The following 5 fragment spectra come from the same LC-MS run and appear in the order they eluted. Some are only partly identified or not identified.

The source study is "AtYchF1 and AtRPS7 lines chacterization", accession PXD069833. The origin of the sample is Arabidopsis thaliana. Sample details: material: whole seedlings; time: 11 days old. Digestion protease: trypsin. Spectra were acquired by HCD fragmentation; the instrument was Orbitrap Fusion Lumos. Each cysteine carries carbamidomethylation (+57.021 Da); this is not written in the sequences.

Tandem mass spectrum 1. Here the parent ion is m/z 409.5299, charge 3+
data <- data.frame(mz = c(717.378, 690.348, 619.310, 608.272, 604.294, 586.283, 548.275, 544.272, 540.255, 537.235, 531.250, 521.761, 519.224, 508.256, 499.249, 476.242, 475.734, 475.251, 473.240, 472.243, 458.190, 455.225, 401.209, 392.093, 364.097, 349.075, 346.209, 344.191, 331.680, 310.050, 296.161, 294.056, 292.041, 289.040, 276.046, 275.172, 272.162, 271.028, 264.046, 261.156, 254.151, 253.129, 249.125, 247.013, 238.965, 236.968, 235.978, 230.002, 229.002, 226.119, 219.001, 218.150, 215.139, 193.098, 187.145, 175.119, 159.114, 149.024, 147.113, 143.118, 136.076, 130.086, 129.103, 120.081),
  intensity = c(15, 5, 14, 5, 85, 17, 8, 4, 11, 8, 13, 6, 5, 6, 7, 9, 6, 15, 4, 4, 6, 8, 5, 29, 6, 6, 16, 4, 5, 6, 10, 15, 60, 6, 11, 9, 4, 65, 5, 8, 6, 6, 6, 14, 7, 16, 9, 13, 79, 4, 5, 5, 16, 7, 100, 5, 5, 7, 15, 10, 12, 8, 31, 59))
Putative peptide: DAVYVAGQM[+15.9949]EK
P(correct): 0.90
Alternatives: nothing close
Theoretical neutral mass: 1225.5649 Da
Peak assignments:
129.10: y(1)-H2O
147.11: y(1)
619.31: b(6)
136.08: imm(Y)
548.28: b(5)
130.09: y(1)-NH3
608.27: y(5)
544.27: y(5)-CH4SO

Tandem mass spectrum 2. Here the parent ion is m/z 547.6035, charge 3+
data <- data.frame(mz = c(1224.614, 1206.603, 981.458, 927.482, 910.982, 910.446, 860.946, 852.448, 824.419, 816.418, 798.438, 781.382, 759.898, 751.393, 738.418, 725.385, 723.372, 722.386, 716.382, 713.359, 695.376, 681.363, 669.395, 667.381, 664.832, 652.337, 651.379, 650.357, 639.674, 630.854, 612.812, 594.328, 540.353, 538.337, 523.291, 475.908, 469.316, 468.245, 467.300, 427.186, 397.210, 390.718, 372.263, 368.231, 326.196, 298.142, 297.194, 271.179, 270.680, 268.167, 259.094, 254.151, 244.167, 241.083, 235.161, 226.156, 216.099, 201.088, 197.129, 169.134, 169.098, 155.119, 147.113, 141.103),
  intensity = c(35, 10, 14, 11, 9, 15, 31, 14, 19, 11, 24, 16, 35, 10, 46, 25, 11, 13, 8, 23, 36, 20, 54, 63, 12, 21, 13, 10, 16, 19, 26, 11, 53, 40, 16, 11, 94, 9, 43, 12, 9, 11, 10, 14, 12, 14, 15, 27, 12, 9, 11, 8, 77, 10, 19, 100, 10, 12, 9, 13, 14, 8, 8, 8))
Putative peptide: TNPPPHM[+15.9949]M[+15.9949]PPPPPAK
P(correct): 0.55
Alternatives: nothing close
Peak assignments:
713.36: y(13)++
297.19: y(3)-H2O
664.83: y(12)++
475.91: y(13)+++
216.10: b(2)
147.11: y(1)

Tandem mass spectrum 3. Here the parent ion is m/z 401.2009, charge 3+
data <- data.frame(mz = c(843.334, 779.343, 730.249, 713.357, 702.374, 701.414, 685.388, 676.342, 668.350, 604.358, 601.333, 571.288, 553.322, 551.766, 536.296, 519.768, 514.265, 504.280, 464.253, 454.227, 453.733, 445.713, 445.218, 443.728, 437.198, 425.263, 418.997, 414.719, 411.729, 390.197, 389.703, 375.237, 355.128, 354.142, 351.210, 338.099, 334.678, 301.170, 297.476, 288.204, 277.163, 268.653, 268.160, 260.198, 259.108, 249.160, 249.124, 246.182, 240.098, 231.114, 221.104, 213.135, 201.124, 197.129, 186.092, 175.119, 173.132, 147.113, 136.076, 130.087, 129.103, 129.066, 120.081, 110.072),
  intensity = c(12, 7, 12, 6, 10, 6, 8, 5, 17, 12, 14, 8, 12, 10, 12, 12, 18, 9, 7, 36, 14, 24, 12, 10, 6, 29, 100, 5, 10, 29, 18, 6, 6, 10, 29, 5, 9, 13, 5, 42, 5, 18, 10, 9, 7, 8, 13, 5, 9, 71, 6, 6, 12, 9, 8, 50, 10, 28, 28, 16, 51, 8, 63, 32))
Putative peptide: VSEHM[+15.9949]DNIIK
P(correct): 0.75
Alternatives: EFQQDQHLR as its M+1 isotope 0.05
Different peptides fit this precursor.
Peak assignments (best match):
129.10: y(1)-H2O
110.07: imm(H)
147.11: y(1)
130.09: y(1)-NH3
519.77: y(9)-CH4SO++
411.73: y(7)-CH4SO++
551.77: y(9)++
443.73: y(7)++
260.20: y(2)
685.39: y(6)-CH4SO

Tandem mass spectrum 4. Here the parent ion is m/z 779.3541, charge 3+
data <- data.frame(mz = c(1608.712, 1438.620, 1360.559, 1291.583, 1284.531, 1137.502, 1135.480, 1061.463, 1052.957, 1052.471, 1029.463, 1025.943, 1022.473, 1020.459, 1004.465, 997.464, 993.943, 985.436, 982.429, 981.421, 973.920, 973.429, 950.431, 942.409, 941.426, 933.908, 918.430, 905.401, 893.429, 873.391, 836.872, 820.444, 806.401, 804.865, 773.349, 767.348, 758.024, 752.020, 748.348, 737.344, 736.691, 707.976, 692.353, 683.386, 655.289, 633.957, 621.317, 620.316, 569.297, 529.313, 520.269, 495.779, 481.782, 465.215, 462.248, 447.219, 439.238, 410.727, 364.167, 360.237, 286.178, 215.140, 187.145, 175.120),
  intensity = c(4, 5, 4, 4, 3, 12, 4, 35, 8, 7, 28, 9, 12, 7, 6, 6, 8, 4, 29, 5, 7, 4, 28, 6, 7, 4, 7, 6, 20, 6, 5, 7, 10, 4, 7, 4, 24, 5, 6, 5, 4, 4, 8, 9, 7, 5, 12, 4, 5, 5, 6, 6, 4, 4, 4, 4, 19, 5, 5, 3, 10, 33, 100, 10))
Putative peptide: TIASPGHGIM[+15.9949]AM[+15.9949]DESNATCGKR
P(correct): 0.99
Alternatives: nothing close
Theoretical neutral mass: 2335.0355 Da
Peak assignments:
187.15: a(2)
1061.46: y(20)++
215.14: b(2)
982.43: y(18)++
950.43: y(18)-CH4SO++
1029.46: y(20)-CH4SO++
758.02: parent-CH4SO+++
893.43: y(8)
1022.47: y(9)
1137.50: y(10)
621.32: y(5)
286.18: b(3)
806.40: y(7)
175.12: y(1)
1025.94: y(19)++
1052.96: y(20)-NH3++
993.94: y(19)-CH4SO++
692.35: y(6)
973.92: y(18)-NH3++
773.35: parent-H2O+++
520.27: y(4)
1004.47: y(9)-H2O
1438.62: y(13)-CH4SO
707.98: y(20)+++
973.43: y(18)-H2O++
1291.58: y(12)-CH4SO
447.22: y(8)++
1608.71: y(15)-CH4SO
462.25: PGHGI internal
933.91: y(17)++
1284.53: y(11)
360.24: y(3)

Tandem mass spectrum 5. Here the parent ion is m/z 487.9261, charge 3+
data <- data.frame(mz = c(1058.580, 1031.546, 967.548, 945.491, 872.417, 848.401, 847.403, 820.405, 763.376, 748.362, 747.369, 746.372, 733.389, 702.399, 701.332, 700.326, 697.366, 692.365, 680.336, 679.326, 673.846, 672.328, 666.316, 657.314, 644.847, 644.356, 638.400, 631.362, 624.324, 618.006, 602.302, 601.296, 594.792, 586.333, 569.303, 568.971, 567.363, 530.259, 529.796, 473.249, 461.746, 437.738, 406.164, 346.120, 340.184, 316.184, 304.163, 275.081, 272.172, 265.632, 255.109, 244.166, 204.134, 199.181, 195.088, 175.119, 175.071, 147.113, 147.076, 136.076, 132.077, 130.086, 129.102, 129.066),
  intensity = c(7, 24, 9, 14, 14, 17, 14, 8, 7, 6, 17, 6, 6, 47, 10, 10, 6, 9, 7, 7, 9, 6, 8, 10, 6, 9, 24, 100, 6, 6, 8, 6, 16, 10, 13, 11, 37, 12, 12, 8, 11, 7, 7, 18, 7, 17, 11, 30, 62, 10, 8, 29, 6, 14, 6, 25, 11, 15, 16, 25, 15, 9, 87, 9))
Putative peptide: SSGAKPEISM[+15.9949]TIPK
P(correct): 0.90
Alternatives: nothing close
Theoretical neutral mass: 1460.7545 Da; Source protein: AT5G05960 protein (At5g05960, Q9FI90); Location: 84-97
Peak assignments:
129.10: y(1)-H2O
244.17: y(2)
1031.55: y(9)
147.08: a(2)
147.11: y(1)
175.07: b(2)
657.31: b(7)
967.55: y(9)-CH4SO
130.09: y(1)-NH3
692.37: y(6)
644.36: y(12)++
601.30: b(12)-NH3++